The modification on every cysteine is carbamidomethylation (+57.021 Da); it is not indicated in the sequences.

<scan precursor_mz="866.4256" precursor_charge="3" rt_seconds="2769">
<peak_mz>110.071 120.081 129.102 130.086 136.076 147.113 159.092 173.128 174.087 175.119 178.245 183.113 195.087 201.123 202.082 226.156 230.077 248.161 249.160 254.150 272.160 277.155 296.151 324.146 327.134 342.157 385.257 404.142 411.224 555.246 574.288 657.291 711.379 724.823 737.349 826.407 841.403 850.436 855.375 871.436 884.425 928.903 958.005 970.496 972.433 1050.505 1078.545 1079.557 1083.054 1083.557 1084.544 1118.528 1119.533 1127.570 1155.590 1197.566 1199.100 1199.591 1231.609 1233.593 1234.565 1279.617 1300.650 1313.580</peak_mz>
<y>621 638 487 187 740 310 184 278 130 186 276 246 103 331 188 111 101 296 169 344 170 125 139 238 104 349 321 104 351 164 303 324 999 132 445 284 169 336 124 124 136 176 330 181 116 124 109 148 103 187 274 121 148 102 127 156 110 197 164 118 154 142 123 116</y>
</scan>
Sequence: ISALYEHGVNFSSNDLLYYYTK [99%]
Mods: none; Monoisotopic mass: 2596.2486 Da; Mass error: +2.5 ppm; Bond coverage: 14 of 21; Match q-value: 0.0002; Precursor neutral mass: 2596.255 Da; Residues whose order the peaks leave open: I1-S2, L4-G8, S13-N14, D15-L16
Interpreted peaks:
immonium H	110.071
immonium F	120.081
y1-H2O	129.102
y1-NH3	130.086
immonium Y	136.076
y1	147.113
a2	173.128
int(SN-CO)	174.087
b2-H2O	183.113
int(HG)	195.087
b2	201.123
int(SN)	202.082
int(ND)	230.077
y2	248.161
int(LY-CO)	249.160
b3-H2O	254.150
b3	272.160
int(LY)	277.155
int(YY)	327.134
int(SSND)	404.142
y3	411.224
y4	574.288
y5	737.349
y6	850.436
b8	871.436
b9	970.496
y8	1078.545
b10	1084.544
b11	1231.609
y21-H2O++	1233.593
y10	1279.617

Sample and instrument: The sample was obtained from Prevotella intermedia ATCC 25611 = DSM 20706. Recorded for this sample: strain: ATCC 25611. Digestion enzyme: trypsin. Source instrument: Orbitrap Fusion Lumos.